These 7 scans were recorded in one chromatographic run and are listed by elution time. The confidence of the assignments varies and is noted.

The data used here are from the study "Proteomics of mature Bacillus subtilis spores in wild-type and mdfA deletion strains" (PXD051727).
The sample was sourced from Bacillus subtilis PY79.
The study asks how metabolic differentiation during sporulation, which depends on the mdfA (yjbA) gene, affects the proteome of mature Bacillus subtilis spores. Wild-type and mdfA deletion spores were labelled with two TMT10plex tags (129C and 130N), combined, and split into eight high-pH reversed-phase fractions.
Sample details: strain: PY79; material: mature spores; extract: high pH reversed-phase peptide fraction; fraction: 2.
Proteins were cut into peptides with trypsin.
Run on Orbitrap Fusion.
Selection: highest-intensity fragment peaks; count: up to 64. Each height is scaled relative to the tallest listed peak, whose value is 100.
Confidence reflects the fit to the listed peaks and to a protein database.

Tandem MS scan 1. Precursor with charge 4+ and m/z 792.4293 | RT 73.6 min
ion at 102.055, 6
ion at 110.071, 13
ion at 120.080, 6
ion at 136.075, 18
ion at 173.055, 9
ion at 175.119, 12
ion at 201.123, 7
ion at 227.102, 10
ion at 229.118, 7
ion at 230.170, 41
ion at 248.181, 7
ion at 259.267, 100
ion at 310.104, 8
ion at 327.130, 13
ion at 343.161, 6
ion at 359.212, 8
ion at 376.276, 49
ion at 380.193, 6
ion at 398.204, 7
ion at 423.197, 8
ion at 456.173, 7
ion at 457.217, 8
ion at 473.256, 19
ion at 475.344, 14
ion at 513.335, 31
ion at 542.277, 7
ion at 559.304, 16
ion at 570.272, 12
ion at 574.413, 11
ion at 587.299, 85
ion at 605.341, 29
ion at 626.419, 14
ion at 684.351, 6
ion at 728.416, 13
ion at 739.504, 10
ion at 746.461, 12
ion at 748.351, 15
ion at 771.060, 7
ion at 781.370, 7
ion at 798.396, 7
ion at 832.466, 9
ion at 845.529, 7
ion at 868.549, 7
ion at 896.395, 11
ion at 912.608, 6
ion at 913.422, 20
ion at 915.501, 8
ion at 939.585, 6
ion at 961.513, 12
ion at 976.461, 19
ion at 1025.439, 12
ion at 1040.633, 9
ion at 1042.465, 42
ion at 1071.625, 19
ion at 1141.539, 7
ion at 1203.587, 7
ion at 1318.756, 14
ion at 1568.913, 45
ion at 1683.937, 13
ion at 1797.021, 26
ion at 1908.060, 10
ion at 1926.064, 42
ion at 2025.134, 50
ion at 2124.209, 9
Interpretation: [+229.1629]-ENNPNDEVVELDLHK[+229.1629]ENLPYLGR with an M+1 precursor (prob. 90%)
Formula: C133[13C]8H223N35[15N]2O45
Theoretical neutral mass: 3164.6508 Da
Matched intensity: 59%
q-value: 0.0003
Protein: FMN-dependent NADH:quinone oxidoreductase 1 (azoR1, O35022)
Taxon: Bacillus subtilis
Precursor neutral mass: 3165.688 Da (M+1 peak)
Fragment annotation: [(102.055, "imm E"), (110.071, "imm H"), (136.075, "imm Y"), (175.119, "y1"), (201.123, "int(EV-CO)"), (229.118, "int(EV)"), (230.170, "whole tag"), (327.130, "int(PND)"), (359.212, "b1"), (456.173, "int(PNDE)"), (473.256, "b2"), (559.304, "a3"), (570.272, "b3-NH3"), (587.299, "b3"), (605.341, "y5"), (684.351, "b4"), (728.416, "y10++"), (781.370, "b5-NH3"), (798.396, "b5"), (832.466, "y7"), (896.395, "b6-NH3"), (913.422, "b6"), (961.513, "y8"), (1025.439, "b7-NH3"), (1042.465, "b7"), (1141.539, "b8"), (1568.913, "y11"), (1683.937, "y12"), (1797.021, "y13"), (1908.060, "y14-H2O"), (1926.064, "y14"), (2025.134, "y15"), (2124.209, "y16")]

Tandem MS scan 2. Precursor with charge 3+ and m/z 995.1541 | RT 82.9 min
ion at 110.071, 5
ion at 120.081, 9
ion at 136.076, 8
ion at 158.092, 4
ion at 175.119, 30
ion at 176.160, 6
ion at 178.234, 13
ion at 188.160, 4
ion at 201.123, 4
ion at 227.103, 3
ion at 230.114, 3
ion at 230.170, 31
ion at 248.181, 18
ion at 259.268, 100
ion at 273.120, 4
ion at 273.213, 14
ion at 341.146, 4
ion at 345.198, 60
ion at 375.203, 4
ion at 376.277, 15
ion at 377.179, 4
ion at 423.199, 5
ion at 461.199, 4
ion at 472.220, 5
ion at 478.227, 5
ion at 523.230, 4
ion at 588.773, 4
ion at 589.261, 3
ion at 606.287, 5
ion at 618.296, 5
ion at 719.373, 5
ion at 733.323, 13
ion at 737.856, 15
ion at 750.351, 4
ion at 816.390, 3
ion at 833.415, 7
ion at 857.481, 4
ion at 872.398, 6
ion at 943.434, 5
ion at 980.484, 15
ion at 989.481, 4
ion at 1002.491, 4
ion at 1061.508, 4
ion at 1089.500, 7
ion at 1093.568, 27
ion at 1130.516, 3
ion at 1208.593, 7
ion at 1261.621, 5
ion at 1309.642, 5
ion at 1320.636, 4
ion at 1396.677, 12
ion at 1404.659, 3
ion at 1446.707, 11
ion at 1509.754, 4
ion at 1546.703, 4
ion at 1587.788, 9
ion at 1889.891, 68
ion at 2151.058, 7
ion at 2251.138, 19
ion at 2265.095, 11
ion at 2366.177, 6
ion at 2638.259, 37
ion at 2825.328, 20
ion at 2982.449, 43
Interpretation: [+229.1629]-N[+0.9840]GSEDRAESIGQLSTDIFNIQTSDR (prob. 98%)
Formula: C120[13C]4H200N35[15N]O49
Theoretical neutral mass: 2982.4369 Da
Matched intensity: 48%
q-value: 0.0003
Protein: Carboxypeptidase 1 (ypwA, P50848)
Taxon: Bacillus subtilis
Precursor neutral mass: 2982.440 Da
Fragment annotation: [(120.081, "imm F"), (158.092, "y1-NH3"), (175.119, "y1"), (201.123, "int(SI)"), (230.114, "int(QT)"), (230.170, "whole tag"), (273.120, "y2-NH3"), (345.198, "b1"), (375.203, "int(IFN)"), (377.179, "y3"), (461.199, "y4-NH3"), (472.220, "int(EDRA)"), (478.227, "y4"), (588.773, "b9++"), (589.261, "y5-NH3"), (606.287, "y5"), (618.296, "b4"), (719.373, "y6"), (733.323, "b5"), (737.856, "b12++"), (816.390, "y7-NH3"), (833.415, "y7"), (872.398, "b6-NH3"), (943.434, "b7-NH3"), (980.484, "y8"), (989.481, "parent-NH3+++"), (1002.491, "b17++"), (1061.508, "a8"), (1089.500, "b8"), (1093.568, "y9"), (1208.593, "y10"), (1309.642, "y11"), (1396.677, "y12"), (1509.754, "y13"), (1587.788, "b13"), (2151.058, "b18"), (2251.138, "y20"), (2265.095, "b19"), (2366.177, "y21")]

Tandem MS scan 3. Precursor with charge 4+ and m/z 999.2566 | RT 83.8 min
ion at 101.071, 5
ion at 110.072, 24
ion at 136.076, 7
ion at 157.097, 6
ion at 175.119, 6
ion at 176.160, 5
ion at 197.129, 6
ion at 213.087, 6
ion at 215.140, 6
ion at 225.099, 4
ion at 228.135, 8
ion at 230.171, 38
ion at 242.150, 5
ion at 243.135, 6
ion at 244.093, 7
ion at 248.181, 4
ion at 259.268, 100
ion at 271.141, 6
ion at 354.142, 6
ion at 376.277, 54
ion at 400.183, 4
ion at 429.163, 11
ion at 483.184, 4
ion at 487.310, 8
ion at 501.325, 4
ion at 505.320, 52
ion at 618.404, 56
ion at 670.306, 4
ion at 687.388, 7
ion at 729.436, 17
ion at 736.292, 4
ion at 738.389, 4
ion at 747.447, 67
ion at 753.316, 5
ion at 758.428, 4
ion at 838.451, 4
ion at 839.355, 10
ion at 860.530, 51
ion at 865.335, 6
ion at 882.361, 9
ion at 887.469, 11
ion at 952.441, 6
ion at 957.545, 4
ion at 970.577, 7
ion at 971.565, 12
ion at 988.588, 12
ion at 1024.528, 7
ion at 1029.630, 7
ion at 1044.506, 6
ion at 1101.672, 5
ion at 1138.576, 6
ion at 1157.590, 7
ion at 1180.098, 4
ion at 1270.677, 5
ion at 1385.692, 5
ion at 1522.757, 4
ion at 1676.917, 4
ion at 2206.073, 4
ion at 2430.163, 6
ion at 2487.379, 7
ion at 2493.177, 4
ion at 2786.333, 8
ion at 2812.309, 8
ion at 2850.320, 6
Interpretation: [+229.1629]-SAIAN[+0.9840]AEHNYEM[+15.9949]DANNLVISQAFVDEGPTLK[+229.1629]R with an M+1 precursor (prob. 65%); or [+229.1629]-SAIAN[+0.9840]AEHNYEM[+15.9949]DAN[+0.9840]NLVISQAFVDEGPTLK[+229.1629]R (prob. 10%); or [+229.1629]-SAIAN[+0.9840]AEHNYEM[+15.9949]DANN[+0.9840]LVISQAFVDEGPTLK[+229.1629]R (prob. 10%); or other (prob. 15%)
Protein: Large ribosomal subunit protein uL22 (rplV, P42060)
Taxon: Bacillus subtilis
Precursor neutral mass: 3992.997 Da (M+1 peak)
Fragment annotation (first sequence): [(101.071, "imm Q"), (110.072, "imm H"), (136.076, "imm Y"), (175.119, "y1"), (230.171, "whole tag"), (501.325, "b3"), (687.388, "b5"), (758.428, "b6"), (887.469, "b7"), (1024.528, "b8"), (1029.630, "y7"), (1138.576, "b9"), (1676.917, "y13")]

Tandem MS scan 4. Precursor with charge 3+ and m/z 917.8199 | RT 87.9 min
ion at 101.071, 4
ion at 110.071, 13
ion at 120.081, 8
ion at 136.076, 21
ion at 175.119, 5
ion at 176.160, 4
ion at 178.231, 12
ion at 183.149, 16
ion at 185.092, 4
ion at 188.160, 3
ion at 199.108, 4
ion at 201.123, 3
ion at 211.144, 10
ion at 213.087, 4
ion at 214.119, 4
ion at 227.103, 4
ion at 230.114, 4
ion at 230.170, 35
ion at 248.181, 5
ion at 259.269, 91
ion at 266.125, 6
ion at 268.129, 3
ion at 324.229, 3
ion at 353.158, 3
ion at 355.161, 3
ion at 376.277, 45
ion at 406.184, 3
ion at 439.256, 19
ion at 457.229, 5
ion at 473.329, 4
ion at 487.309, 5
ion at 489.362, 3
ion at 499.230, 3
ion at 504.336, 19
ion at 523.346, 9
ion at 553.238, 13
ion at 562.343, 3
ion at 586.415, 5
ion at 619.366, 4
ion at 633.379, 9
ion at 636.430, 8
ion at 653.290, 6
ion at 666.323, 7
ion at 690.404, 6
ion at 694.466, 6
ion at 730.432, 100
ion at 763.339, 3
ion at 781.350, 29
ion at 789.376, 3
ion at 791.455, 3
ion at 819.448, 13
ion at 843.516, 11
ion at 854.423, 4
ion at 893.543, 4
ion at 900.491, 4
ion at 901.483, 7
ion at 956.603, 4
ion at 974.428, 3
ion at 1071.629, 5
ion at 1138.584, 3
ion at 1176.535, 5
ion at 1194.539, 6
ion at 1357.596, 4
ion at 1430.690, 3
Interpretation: GAHSAEIDPSTQYPIIDLLPEQK[+229.1629] (prob. 99%)
Formula: C120[13C]4H196N29[15N]O40
Theoretical neutral mass: 2750.4330 Da
Matched intensity: 63%
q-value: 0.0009
Protein: CTP synthase (pyrG, P13242)
Taxon: Bacillus subtilis
Precursor neutral mass: 2750.438 Da
Fragment annotation: [(101.071, "a2"), (110.071, "imm H"), (136.076, "imm Y"), (183.149, "int(PI-CO)"), (185.092, "int(PS)"), (199.108, "int(PE-CO)"), (211.144, "int(PI)"), (213.087, "int(DP)"), (227.103, "int(PE)"), (230.114, "int(TQ)"), (230.170, "whole tag"), (266.125, "b3"), (324.229, "int(PII)"), (353.158, "b4"), (355.161, "int(PEQ)"), (376.277, "y1"), (406.184, "b5-H2O"), (439.256, "int(PIID)"), (487.309, "y2-NH3"), (504.336, "y2"), (553.238, "b6"), (633.379, "y3"), (666.323, "b7"), (730.432, "y4"), (763.339, "b8-H2O"), (781.350, "b8"), (843.516, "y5"), (956.603, "y6"), (1071.629, "y7"), (1176.535, "b12-H2O"), (1194.539, "b12"), (1357.596, "b13")]

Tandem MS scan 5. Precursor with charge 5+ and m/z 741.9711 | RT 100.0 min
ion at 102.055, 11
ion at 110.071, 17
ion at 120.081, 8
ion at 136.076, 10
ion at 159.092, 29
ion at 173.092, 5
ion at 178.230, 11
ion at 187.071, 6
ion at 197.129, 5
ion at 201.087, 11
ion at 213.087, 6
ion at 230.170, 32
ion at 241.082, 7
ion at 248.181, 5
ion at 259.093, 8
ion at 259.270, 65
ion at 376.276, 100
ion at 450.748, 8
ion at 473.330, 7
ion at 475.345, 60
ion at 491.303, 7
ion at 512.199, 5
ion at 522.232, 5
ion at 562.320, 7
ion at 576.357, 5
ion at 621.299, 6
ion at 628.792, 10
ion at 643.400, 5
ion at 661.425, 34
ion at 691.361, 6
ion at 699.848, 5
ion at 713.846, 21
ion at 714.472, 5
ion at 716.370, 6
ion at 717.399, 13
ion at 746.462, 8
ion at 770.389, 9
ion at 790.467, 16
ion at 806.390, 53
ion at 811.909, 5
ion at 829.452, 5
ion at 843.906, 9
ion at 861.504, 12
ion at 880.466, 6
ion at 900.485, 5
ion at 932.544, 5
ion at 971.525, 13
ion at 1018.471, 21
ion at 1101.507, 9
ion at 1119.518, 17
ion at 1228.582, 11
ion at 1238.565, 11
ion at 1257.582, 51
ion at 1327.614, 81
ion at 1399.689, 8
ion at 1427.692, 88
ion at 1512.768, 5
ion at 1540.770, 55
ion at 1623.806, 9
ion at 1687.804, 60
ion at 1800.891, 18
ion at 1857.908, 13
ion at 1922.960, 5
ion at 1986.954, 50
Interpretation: [+229.1629]-AFNEDPDTHAVIM[+15.9949]IGEIGGTAEEEAAEWVK[+229.1629] with an M+2 precursor (prob. 99%)
Formula: C157[13C]8H253N37[15N]2O55S
Theoretical neutral mass: 3702.8129 Da
Matched intensity: 52%
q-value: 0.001
Protein: Succinate--CoA ligase [ADP-forming] subunit alpha (sucD, P80865)
Taxon: Bacillus subtilis
Precursor neutral mass: 3704.819 Da (M+2 peak)
Fragment annotation: [(102.055, "imm E"), (110.071, "imm H"), (120.081, "imm F"), (159.092, "imm W"), (173.092, "int(TA)"), (187.071, "int(GE)"), (201.087, "int(AE)"), (213.087, "int(DP)"), (230.170, "whole tag"), (241.082, "int(EE-H2O)"), (259.093, "int(EE)"), (376.276, "y1"), (475.345, "y2"), (522.232, "int(PDTHA)"), (562.320, "b3"), (621.299, "int(PDTHAV)"), (628.792, "b9++"), (661.425, "y3"), (691.361, "b4"), (713.846, "b11++"), (770.389, "b12++"), (790.467, "y4"), (806.390, "b5"), (843.906, "b13++"), (861.504, "y5"), (932.544, "y6"), (1018.471, "b7"), (1101.507, "b8-H2O"), (1119.518, "b8"), (1238.565, "b9-H2O"), (1327.614, "b10")]

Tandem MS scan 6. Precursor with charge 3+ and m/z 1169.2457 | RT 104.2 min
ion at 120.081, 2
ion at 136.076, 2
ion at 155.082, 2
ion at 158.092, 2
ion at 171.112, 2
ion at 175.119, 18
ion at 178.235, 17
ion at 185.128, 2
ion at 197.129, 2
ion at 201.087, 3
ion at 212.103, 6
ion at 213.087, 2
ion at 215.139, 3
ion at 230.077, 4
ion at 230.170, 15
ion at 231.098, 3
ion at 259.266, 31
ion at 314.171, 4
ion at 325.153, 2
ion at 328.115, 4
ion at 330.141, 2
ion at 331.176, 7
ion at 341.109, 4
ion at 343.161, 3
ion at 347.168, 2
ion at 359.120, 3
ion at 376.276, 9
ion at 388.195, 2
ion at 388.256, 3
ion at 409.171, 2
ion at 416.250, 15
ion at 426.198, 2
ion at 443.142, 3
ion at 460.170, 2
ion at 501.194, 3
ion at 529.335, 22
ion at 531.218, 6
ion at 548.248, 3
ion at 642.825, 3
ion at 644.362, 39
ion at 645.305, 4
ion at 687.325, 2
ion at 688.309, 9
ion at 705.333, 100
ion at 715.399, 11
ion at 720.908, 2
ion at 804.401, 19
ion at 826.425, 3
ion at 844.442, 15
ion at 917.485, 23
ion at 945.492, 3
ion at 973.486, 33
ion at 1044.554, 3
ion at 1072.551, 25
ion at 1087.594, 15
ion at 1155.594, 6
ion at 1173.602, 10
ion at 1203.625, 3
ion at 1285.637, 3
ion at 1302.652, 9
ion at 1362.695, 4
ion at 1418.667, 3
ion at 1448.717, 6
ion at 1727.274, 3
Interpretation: [+229.1629]-WIN[+0.9840]AEEVTENN[+0.9840]IAELTSGTDGIIVPGGFGDR (prob. 40%); or [+229.1629]-WIN[+0.9840]AEEVTEN[+0.9840]NIAELTSGTDGIIVPGGFGDR (prob. 30%); or [+229.1629]-WIN[+0.9840]AEEVTENNIAELTSGTDGIIVPGGFGDR with an M+1 precursor (prob. 25%)
Protein: CTP synthase (pyrG, P13242)
Taxon: Bacillus subtilis
Precursor neutral mass: 3504.715 Da
Fragment annotation (first sequence): [(120.081, "imm F"), (155.082, "int(PG)"), (158.092, "y1-NH3"), (171.112, "int(GI)"), (175.119, "y1"), (185.128, "int(IA)"), (197.129, "int(VP)"), (201.087, "int(AE)"), (212.103, "int(PGG)"), (213.087, "int(TE-H2O)"), (215.139, "int(LT)"), (230.077, "int(NN[+0.9840])"), (230.170, "whole tag"), (231.098, "int(TE)"), (314.171, "int(IAE)"), (330.141, "y3-NH3"), (341.109, "int(ENN[+0.9840]-H2O)"), (343.161, "int(NN[+0.9840]I)"), (347.168, "y3"), (359.120, "int(ENN[+0.9840])"), (388.256, "a1"), (416.250, "b1"), (460.170, "int(TENN[+0.9840])"), (529.335, "b2"), (531.218, "int(PGGFGD)"), (644.362, "b3"), (687.325, "y7-H2O"), (688.309, "y7-NH3"), (705.333, "y7"), (715.399, "b4"), (804.401, "y8"), (826.425, "b5-H2O"), (844.442, "b5"), (917.485, "y9"), (945.492, "a6"), (973.486, "b6"), (1044.554, "a7"), (1072.551, "b7"), (1087.594, "y11"), (1155.594, "b8-H2O"), (1173.602, "b8"), (1302.652, "b9")]

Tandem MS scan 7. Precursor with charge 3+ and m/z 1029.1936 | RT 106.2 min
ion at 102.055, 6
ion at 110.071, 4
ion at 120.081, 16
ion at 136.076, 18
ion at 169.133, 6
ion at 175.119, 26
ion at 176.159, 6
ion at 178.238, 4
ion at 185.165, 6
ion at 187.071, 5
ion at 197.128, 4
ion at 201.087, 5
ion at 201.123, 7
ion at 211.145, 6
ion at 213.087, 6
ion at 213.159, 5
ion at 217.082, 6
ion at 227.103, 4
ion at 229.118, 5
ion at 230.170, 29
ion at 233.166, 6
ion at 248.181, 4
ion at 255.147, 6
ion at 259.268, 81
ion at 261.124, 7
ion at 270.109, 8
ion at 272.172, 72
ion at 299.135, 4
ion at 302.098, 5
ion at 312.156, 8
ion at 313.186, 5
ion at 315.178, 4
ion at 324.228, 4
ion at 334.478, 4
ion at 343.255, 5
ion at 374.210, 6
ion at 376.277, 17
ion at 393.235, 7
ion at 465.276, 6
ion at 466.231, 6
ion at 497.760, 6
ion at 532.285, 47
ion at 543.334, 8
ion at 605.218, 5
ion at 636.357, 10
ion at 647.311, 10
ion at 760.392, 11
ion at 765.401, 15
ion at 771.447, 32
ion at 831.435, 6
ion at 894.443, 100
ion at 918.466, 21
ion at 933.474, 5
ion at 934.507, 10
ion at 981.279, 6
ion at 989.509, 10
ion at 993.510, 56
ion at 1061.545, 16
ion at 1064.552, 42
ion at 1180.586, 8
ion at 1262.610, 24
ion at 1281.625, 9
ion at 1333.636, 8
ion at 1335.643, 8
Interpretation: [+229.1629]-YATAEEVANTIVFLASDAASAIN[+0.9840]GTAQR with an M+1 precursor (prob. 85%); or other (prob. 15%)
Formula: C131[13C]4H215N34[15N]O47
Theoretical neutral mass: 3083.5614 Da
Matched intensity: 54%
Protein: Uncharacterized oxidoreductase YvrD (yvrD, O34782)
Taxon: Bacillus subtilis
Precursor neutral mass: 3084.559 Da (M+1 peak)
Fragment annotation: [(102.055, "imm E"), (120.081, "imm F"), (136.076, "imm Y"), (175.119, "y1"), (185.165, "int(IV-CO)"), (187.071, "int(DA)"), (201.087, "int(AE)"), (201.123, "int(EV-CO)"), (213.159, "int(IV)"), (229.118, "int(EV)"), (230.170, "whole tag"), (393.235, "b1"), (532.285, "y5"), (636.357, "b4"), (647.311, "y6"), (760.392, "y7"), (765.401, "b5"), (831.435, "y8"), (894.443, "b6"), (918.466, "y9"), (989.509, "y10"), (993.510, "b7"), (1064.552, "b8"), (1262.610, "y13"), (1333.636, "y14")]